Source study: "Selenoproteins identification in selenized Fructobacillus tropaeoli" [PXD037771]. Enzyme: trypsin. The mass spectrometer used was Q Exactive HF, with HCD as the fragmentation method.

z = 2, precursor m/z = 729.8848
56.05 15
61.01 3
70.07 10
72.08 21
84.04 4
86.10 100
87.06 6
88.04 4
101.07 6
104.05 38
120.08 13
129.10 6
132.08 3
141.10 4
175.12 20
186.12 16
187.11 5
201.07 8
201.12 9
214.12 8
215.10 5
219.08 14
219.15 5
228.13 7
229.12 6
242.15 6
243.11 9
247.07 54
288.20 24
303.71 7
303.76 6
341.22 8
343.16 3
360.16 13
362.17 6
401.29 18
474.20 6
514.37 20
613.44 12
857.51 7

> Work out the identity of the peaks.
| m/z | ion |
|---|---|
| 72.08 | immonium V |
| 84.04 | immonium E-H2O |
| 86.10 | immonium L/I |
| 87.06 | immonium N |
| 88.04 | immonium D |
| 101.07 | immonium Q |
| 104.05 | immonium M |
| 175.12 | y(1) |
| 187.11 | int(DV-CO) |
| 201.12 | int(DL-CO) |
| 215.10 | int(DV) |
| 219.08 | a(2) |
| 228.13 | int(LN) |
| 229.12 | int(DL) |
| 243.11 | int(NQ) |
| 247.07 | b(2) |
| 288.20 | y(2) |
| 343.16 | int(DLN) |
| 360.16 | b(3) |
| 401.29 | y(3) |
| 474.20 | b(4) |
| 514.37 | y(4) |
| 613.44 | y(5) |
| 857.51 | y(7) |

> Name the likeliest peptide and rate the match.
1. MDLNQEDVLILR (0.99)

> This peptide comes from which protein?
HD superfamily (YhaM) (R53137_KAKDMLNK_00578, A0ABN9YP78), residues 235 to 246; number of other genes with the same peptide: 1.

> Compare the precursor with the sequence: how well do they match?
The calculated m/z is 729.8847, so the error is +0.2 ppm.

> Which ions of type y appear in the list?
y1, y2, y3, y4, y5 and y7.

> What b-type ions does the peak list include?
b2, b3 and b4.